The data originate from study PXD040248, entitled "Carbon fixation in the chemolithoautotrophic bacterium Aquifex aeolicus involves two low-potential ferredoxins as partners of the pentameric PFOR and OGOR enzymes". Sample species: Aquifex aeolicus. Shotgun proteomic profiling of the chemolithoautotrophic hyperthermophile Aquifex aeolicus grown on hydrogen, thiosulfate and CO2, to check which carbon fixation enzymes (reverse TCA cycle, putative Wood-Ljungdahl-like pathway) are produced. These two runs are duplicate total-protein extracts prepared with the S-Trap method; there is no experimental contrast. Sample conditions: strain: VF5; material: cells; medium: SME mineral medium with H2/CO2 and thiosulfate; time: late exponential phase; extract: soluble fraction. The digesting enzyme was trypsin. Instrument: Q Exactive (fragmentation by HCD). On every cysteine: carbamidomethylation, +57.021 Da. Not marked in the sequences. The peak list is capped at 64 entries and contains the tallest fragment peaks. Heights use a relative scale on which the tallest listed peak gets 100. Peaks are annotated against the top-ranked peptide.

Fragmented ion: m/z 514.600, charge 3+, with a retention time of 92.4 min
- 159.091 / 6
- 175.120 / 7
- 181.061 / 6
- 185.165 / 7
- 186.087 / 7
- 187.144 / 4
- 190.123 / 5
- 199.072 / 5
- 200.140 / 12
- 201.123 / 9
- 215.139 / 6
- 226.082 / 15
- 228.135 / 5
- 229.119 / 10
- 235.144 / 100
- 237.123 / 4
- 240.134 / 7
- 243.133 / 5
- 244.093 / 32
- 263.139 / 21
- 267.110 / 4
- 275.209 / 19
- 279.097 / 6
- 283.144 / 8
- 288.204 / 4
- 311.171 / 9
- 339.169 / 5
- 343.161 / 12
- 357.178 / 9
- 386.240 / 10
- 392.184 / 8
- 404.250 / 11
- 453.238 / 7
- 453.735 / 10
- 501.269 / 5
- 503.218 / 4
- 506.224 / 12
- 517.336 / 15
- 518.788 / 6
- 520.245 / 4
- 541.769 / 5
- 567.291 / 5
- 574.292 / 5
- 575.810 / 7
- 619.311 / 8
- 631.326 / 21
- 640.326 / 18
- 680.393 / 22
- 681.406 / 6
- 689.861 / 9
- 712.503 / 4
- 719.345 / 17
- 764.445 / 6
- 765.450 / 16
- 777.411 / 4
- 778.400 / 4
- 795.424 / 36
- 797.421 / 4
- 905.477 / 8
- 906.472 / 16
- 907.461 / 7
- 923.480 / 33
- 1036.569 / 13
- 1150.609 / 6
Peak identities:
275.209	y2
404.250	y3
517.336	y4
680.393	y5
795.424	y6
923.480	y7
1036.569	y8
518.788	y8(2+)
1150.609	y9
575.810	y9(2+)
640.326	y10(2+)
689.861	y11(2+)
263.139	b2
392.184	b3
506.224	b4
619.311	b5
386.240	y3-H2O
777.411	y6-H2O
778.400	y6-NH3
905.477	y7-H2O
906.472	y7-NH3
453.238	y7-H2O(2+)
453.735	y7-NH3(2+)
567.291	y9-NH3(2+)
631.326	y10-H2O(2+)
235.144	a2
200.140	int NI-CO
201.123	int VE-CO
215.139	int LE-CO
226.082	int EN-H2O
228.135	int NI
229.119	int VE
243.133	int LE
244.093	int EN
279.097	int DY
339.169	int ENI-H2O
343.161	int VEN
357.178	int ENI
Interpretation: YVENIQDYLEKK
Posterior probability: 0.99
Elemental formula: C70H108N16O23 | Calculated monoisotopic mass: 1540.7773 Da | Explained intensity: 77% | Bonds covered: 10 of 11 | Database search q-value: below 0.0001 | Taxon: Aquifex aeolicus | Precursor neutral mass: 1540.778 Da | Stretches of unproven order: none